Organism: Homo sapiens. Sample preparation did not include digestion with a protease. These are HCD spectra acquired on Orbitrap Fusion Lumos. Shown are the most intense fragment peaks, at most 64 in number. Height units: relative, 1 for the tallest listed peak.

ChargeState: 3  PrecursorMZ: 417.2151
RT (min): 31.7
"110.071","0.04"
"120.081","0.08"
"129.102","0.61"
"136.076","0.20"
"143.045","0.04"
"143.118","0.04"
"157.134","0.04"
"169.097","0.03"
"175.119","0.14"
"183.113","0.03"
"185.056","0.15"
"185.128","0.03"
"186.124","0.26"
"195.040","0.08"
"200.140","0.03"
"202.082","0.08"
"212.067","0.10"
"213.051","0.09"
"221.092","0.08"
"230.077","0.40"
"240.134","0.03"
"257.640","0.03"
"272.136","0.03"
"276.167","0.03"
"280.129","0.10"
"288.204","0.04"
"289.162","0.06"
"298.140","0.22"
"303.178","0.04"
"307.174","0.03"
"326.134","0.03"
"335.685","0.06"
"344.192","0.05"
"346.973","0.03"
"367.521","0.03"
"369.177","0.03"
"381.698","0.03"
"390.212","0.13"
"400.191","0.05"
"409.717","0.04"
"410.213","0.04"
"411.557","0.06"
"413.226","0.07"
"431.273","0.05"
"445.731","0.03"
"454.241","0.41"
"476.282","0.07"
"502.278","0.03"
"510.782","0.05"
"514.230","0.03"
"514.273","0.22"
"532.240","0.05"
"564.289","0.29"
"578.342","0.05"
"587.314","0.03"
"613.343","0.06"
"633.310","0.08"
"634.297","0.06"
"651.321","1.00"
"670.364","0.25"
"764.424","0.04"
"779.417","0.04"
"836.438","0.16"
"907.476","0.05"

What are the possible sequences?
DNIAGKSFQNR
ID confidence: 99%

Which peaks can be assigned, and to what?
immonium F 120.081 | IA-28 internal 157.134 | y1 175.119 | IA internal 185.128 | GK internal 186.124 | a2 202.082 | b2-18 212.067 | b2-17 213.051 | b2 230.077 | y2-17 272.136 | y2 289.162 | b3-17 326.134 | AGKS internal 344.192 | y6-17^2 381.698 | y6^2 390.212 | y3-17 400.191 | y7-18^2 409.717 | y7-17^2 410.213 | y8-17^2 445.731 | y8^2 454.241 | y9^2 510.782 | y4 564.289 | y5-18 633.310 | y5-17 634.297 | y5 651.321 | y6 779.417 | y7 836.438 | y8 907.476